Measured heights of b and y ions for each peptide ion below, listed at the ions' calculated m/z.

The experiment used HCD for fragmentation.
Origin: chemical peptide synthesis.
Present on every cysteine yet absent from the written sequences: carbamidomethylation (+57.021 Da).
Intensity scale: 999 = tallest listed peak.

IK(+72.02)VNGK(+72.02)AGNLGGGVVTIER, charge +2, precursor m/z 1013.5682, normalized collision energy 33
1242.680 999 y13,
1171.643 872 y12,
314.207 794 b2,
887.495 723 y9,
1613.861 500 y16,
1712.929 395 y17,
1499.818 395 y15,
518.293 294 y4,
1000.579 270 y10,
413.276 240 b3,
175.119 190 y1,
617.362 182 y5,
830.473 180 y8,
304.162 161 y2,
1442.796 159 y14,
1114.621 154 y11,
417.246 106 y3,
584.340 91 b5,
773.452 85 y7,
784.456 42 b6,
527.319 40 b4,
716.430 37 y6,
1026.558 36 b9,
1139.642 33 b10,
855.493 26 b7

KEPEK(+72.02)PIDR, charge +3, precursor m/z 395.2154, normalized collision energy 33
500.283 999 y4,
175.119 431 y1,
403.230 220 y3,
290.146 181 y2,
250.645 116 y4^2,
258.145 71 b2,
484.240 53 b4,
355.198 22 b3,
684.356 22 b5,
700.399 15 y5,
829.441 8 y6,
342.682 5 b5^2

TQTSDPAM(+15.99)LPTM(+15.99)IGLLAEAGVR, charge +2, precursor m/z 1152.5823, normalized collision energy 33
1343.735 999 y13,
230.114 504 b2,
885.515 433 y9,
402.246 285 y4,
1456.819 232 y14,
175.119 224 y1,
998.599 177 y10,
531.289 170 y5,
848.345 154 b8,
602.326 134 y6,
331.161 111 b3,
728.913 105 y14^2,
331.209 93 y3

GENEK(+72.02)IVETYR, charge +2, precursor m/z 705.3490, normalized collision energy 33
780.425 999 y6,
667.341 860 y5,
980.541 561 y7,
175.119 497 y1,
439.230 297 y3,
568.273 296 y4,
187.071 242 b2,
1109.584 226 y8,
301.114 129 b3,
338.182 118 y2,
430.157 94 b4,
630.273 94 b5,
1223.627 70 y9

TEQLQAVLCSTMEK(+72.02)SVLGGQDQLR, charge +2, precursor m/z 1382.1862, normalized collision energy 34
773.390 999 y7,
1072.575 784 y10,
175.119 776 y1,
886.474 759 y8,
359.156 542 b3,
1401.733 522 y12,
416.262 510 y3,
671.336 499 b6,
1272.691 407 y11,
985.543 337 y9,
472.240 308 b4,
1720.853 295 y15,
231.098 264 b2,
1532.774 257 y13,
1633.821 221 y14,
1691.798 190 b14,
770.404 187 b7,
716.369 186 y6,
659.347 169 y5,
288.203 142 y2,
600.299 139 b5

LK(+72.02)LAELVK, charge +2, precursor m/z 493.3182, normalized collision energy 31
147.113 999 y1,
672.429 878 y6,
314.207 570 b2,
559.345 324 y5,
872.545 298 y7,
246.181 290 y2,
498.329 140 b4,
436.776 127 y7^2,
359.265 115 y3,
488.308 77 y4,
627.371 76 b5,
280.176 46 y5^2,
740.455 9 b6

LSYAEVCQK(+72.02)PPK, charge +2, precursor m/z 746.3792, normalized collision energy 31
341.218 999 y3,
244.166 298 y2,
147.113 153 y1,
624.800 136 b10^2,
435.224 124 b4,
201.123 119 b2,
541.334 116 y4,
364.187 101 b3,
564.790 59 y9^2,
669.393 53 y5,
663.335 41 b6,
1248.593 34 b10,
564.266 21 b5,
1128.572 14 y9,
673.326 10 b11^2,
1345.646 8 b11,
576.274 6 b9^2,
1291.635 5 y10

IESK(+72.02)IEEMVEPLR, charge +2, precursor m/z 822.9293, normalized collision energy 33
175.119 999 y1,
1002.492 800 y8,
243.134 556 b2,
1115.577 519 y9,
385.256 408 y3,
873.450 281 y7,
1402.725 268 y11,
744.407 235 y6,
288.203 200 y2,
613.367 182 y5,
514.298 130 y4,
1315.693 129 y10

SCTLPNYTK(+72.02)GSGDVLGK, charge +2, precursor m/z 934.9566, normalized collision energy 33
1407.711 999 y13,
732.389 442 y8,
204.134 269 y2,
1033.552 257 y10,
932.505 220 y9,
317.218 196 y3,
147.113 175 y1,
1196.616 150 y11,
704.359 129 y13^2,
416.287 98 y4,
675.367 82 y7,
1310.659 81 y12,
588.335 59 y6,
891.441 53 y16^2